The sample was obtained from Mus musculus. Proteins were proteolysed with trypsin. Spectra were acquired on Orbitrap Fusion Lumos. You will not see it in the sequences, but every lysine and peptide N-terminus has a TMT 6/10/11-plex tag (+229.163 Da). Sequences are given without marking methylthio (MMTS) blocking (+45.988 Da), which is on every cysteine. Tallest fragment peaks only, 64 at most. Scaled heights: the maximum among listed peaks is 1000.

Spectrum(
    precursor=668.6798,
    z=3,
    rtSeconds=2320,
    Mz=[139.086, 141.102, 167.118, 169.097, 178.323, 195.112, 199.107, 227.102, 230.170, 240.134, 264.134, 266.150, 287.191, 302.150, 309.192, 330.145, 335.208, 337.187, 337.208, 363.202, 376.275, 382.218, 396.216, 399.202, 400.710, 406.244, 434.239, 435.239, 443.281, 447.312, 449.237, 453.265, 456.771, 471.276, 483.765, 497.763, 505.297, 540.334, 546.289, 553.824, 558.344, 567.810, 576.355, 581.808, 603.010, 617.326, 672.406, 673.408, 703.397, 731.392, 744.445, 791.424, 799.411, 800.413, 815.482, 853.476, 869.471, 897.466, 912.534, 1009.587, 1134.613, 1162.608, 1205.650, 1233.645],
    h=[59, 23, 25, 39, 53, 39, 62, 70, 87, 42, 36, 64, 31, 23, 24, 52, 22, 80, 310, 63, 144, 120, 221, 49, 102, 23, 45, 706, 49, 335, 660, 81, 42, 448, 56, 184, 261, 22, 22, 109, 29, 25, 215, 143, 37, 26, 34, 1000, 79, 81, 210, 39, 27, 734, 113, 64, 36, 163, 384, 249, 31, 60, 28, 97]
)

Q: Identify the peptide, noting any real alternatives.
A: GPSPYS(ph)PPPAAPEAK
ID confidence: 99%

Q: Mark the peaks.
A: 141.102 is internal PA-CO; 167.118 is internal PP-CO; 169.097 is internal PA; 195.112 is internal PP; 199.107 is internal PE-CO; 227.102 is internal PE; 230.170 is tag ion; 240.134 is internal PAA; 266.150 is internal PPA; 287.191 is b(1); 337.187 is internal PPAA; 337.208 is y(4)^2; 363.202 is internal PPPA; 376.275 is y(1); 434.239 is internal PPPAA; 443.281 is a(3); 447.312 is y(2); 453.265 is b(3)-H2O; 456.771 is y(7)^2; 471.276 is b(3); 505.297 is y(8)^2; 553.824 is y(9)^2; 558.344 is y(3)-H2O; 576.355 is y(3); 673.408 is y(4); 703.397 is a(5); 731.392 is b(5); 744.445 is y(5); 800.413 is b(6)-H3PO4; 815.482 is y(6); 897.466 is b(7)-H3PO4; 912.534 is y(7); 1009.587 is y(8); 1162.608 is b(10)-H3PO4; 1233.645 is b(11)-H3PO4

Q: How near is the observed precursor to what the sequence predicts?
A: The calculated m/z is 668.6796, so the error is +0.2 ppm.

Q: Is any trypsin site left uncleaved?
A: There are none.

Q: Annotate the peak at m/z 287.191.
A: At m/z 287.191: b(1), corresponding to the first residue (G), charge 1+.